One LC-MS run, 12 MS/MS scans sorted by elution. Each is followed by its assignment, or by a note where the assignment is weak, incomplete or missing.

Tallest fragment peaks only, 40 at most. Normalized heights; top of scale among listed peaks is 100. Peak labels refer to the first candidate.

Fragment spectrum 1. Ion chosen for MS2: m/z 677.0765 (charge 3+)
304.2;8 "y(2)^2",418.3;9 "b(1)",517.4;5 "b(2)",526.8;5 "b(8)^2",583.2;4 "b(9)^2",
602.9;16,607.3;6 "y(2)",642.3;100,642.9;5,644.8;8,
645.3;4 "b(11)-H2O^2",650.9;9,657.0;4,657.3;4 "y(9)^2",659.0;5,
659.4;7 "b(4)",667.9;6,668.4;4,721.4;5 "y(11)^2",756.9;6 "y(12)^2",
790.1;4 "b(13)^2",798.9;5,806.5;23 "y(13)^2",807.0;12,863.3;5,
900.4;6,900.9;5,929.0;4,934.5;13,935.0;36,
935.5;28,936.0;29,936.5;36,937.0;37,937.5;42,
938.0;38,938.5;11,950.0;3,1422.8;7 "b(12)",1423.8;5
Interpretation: (+304.21)-IVAAGHAQLAADRK(+304.21) (prob. 90%)
Calculated monoisotopic mass: 2028.2089 Da; Error: -0.6 ppm; Neutral mass: 2028.208 Da; Peptide ends: one end was not made by the enzyme

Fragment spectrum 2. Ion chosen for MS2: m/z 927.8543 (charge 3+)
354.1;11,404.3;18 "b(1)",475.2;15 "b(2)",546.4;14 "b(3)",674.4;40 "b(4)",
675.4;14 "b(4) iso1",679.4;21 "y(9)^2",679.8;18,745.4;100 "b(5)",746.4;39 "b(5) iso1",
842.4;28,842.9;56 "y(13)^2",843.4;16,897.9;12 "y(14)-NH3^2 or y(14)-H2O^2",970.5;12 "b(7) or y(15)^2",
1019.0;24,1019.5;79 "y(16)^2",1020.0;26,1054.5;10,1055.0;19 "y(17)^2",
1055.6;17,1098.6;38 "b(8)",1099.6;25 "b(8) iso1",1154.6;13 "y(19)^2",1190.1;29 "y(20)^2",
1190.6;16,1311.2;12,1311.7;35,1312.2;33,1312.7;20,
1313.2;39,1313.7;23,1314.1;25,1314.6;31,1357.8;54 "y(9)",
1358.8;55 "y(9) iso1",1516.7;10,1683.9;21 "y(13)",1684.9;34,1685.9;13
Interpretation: (+304.21)-VAAQAPQQPASAPLAENERPK(+304.21) (prob. 90%)
Calculated monoisotopic mass: 2780.5430 Da; Error: -0.7 ppm; Neutral mass: 2780.541 Da; Peptide ends: one end was not made by the enzyme

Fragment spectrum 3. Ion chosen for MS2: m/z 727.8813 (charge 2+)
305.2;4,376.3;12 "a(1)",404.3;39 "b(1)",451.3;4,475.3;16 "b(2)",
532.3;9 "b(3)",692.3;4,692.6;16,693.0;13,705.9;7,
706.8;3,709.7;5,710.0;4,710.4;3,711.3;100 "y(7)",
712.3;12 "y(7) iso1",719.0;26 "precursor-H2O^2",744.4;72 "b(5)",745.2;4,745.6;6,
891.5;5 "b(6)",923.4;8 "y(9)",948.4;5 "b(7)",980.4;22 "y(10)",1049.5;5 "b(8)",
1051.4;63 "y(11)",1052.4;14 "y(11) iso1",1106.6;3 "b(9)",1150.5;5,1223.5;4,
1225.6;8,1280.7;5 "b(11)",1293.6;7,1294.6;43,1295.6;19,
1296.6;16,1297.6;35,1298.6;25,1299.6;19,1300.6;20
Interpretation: (+304.21)-VAGPDFGTGSSR (prob. 99%)
Calculated monoisotopic mass: 1453.7486 Da; Error: -0.4 ppm; Neutral mass: 1453.748 Da; Peptide ends: one end was not made by the enzyme

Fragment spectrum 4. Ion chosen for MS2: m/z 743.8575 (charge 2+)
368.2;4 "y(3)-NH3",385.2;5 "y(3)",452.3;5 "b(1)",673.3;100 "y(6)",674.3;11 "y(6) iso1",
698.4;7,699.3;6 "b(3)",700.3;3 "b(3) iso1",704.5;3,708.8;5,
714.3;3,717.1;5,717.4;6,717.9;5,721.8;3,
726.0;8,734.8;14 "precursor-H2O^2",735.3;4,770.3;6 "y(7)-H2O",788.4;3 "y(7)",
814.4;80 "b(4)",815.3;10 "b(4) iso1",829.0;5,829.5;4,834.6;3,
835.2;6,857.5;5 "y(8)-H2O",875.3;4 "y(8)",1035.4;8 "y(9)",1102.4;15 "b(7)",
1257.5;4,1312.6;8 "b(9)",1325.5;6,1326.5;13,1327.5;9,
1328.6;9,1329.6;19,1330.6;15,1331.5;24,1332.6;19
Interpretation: (+304.21)-FC(+57.02)SN(+0.98)C(+57.02)GAPLR (prob. 99%)
Calculated monoisotopic mass: 1485.7029 Da; Error: -1.7 ppm; Neutral mass: 1485.700 Da

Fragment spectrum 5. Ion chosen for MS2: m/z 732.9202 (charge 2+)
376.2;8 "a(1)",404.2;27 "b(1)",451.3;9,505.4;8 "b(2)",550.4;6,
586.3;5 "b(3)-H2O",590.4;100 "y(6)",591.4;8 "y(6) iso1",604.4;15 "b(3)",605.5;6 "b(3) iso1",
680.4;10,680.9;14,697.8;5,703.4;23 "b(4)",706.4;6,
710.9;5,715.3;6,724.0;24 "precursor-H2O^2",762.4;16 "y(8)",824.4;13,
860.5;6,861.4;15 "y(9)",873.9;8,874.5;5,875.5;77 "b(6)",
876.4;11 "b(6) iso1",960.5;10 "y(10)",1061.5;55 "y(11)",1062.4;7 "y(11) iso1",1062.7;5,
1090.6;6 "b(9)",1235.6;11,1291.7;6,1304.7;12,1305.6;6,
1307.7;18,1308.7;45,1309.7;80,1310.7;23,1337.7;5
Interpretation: (+304.21)-VTVVGDSGASIR (prob. 99%)
Calculated monoisotopic mass: 1463.8268 Da; Error: -0.7 ppm; Neutral mass: 1463.826 Da; Peptide ends: one end was not made by the enzyme

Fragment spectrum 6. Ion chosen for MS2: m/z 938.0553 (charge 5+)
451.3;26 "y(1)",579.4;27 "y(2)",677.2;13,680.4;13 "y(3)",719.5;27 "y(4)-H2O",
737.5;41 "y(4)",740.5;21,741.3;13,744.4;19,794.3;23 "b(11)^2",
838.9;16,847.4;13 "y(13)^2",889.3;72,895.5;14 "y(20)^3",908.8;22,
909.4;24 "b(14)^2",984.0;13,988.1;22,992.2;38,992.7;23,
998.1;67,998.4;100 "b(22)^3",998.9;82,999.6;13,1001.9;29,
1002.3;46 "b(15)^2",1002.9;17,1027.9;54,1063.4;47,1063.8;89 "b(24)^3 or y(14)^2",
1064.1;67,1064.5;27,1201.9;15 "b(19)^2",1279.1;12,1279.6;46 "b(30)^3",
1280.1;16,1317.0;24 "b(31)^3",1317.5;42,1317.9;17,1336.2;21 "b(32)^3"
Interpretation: (+304.21)-HYTC(+57.02)YGAGDEEGGDWPC(+57.02)AAGTK(+304.21)PVPSQDGYLGTQK(+304.21) via the M+1 peak (prob. 90%)
Calculated monoisotopic mass: 4684.2420 Da; Neutral mass: 4685.240 Da (M+1 peak)

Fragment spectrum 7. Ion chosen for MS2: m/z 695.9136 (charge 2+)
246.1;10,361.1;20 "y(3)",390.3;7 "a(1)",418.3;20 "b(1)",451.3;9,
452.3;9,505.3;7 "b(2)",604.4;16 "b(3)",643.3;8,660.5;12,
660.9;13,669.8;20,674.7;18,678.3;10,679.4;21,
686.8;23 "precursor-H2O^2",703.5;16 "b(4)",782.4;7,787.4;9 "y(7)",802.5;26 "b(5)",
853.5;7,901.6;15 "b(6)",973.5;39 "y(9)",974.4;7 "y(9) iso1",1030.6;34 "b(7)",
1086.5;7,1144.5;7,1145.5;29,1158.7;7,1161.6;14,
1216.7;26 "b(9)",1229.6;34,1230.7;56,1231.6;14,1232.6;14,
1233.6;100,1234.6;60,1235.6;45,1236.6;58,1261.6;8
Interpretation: (+304.21)-LSVVVVEGER (prob. 99%)
Calculated monoisotopic mass: 1389.8152 Da; Error: -1.8 ppm; Neutral mass: 1389.813 Da; Peptide ends: one end was not made by the enzyme

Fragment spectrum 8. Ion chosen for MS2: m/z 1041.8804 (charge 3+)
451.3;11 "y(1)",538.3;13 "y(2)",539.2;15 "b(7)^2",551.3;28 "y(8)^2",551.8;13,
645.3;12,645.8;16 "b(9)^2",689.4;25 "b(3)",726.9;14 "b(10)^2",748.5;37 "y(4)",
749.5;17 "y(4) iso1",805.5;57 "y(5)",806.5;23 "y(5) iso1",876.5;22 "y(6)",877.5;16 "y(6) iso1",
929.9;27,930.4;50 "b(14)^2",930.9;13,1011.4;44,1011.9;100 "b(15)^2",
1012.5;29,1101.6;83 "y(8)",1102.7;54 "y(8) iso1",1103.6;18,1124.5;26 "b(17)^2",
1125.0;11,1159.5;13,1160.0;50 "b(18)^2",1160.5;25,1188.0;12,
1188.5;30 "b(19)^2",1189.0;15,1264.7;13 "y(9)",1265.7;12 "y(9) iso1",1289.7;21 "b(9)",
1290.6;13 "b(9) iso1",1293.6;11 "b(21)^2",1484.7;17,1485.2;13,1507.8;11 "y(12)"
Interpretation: (+304.21)-IRN(+0.98)SDADLVYYGGEYPQAGPLSK(+304.21) via the M+1 peak (prob. 90%)
Calculated monoisotopic mass: 3121.6217 Da; Neutral mass: 3122.619 Da (M+1 peak)

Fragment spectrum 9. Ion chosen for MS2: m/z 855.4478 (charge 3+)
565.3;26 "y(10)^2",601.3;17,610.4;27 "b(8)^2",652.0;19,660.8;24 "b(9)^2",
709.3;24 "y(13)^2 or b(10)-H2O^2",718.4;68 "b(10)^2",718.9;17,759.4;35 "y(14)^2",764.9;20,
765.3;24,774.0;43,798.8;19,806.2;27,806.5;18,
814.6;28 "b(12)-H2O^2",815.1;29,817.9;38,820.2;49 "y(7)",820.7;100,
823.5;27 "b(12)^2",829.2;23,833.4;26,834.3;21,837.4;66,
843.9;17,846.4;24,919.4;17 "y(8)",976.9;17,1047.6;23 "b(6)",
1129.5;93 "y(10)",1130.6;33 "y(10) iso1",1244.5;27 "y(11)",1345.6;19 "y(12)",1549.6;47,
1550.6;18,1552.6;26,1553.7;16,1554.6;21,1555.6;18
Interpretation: K(+304.21)ITDWVTATDPIVDADGTWR (prob. 85%)
Calculated monoisotopic mass: 2563.3243 Da; Error: -1.1 ppm; Neutral mass: 2563.322 Da

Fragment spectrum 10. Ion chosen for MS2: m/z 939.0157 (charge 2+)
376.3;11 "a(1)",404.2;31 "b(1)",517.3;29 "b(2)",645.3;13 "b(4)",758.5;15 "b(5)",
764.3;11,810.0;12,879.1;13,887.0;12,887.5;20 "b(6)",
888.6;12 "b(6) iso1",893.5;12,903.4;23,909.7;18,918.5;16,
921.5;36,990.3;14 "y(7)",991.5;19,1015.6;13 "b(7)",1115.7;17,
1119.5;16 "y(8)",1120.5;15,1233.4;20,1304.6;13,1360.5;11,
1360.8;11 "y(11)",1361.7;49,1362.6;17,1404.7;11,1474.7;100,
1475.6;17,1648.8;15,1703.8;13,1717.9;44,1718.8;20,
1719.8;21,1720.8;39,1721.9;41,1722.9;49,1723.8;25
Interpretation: (+304.21)-VLGAIEQVC(+57.02)ELWR (prob. 85%)
Calculated monoisotopic mass: 1876.0201 Da; Error: -1.8 ppm; Neutral mass: 1876.017 Da; Peptide ends: one end was not made by the enzyme

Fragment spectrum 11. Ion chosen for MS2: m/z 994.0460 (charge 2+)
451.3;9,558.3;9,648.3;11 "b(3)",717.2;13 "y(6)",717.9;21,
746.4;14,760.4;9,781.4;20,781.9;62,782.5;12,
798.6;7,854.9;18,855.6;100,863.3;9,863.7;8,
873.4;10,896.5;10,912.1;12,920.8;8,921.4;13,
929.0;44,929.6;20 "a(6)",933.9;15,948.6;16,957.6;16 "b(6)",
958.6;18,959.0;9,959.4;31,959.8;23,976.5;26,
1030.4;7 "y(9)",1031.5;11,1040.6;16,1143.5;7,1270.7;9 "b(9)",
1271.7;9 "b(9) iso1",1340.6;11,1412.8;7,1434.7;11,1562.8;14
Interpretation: (+304.21)-ELTPLVNAQYGAFFL (prob. 60%)
Neutral mass: 1986.077 Da

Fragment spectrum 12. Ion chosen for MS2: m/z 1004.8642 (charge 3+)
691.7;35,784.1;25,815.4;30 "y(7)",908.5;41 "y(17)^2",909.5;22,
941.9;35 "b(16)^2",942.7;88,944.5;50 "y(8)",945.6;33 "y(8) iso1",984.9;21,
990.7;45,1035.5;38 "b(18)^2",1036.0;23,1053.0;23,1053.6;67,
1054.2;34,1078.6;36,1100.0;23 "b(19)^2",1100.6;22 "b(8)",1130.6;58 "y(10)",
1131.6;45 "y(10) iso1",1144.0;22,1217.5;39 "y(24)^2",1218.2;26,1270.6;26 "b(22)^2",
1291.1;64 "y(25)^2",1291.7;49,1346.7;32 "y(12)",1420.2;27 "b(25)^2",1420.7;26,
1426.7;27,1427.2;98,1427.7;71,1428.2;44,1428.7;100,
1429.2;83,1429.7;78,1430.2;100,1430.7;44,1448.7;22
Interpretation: (+304.21)-QFGGVDAVPIALATTDADEIVETVVR with a sodium ion in place of a proton (+21.982 Da); the site is not settled (prob. 40%)
Neutral mass: 3011.571 Da

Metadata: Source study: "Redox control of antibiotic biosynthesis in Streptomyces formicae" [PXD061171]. The origin of the sample is Streptomyces formicae. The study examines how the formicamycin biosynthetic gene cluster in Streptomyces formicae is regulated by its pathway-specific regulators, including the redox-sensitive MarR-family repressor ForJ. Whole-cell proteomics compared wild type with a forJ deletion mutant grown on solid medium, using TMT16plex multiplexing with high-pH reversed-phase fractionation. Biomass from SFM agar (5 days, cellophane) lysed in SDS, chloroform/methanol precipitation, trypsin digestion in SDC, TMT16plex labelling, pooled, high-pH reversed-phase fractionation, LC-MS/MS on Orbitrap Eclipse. Recorded for this sample: material: whole-cell biomass; medium: SFM agar; time: 5 days growth. Cleaved with trypsin. These are CID spectra acquired on Orbitrap Eclipse. Low-resolution MS/MS; allow 0.5 m/z on fragment masses.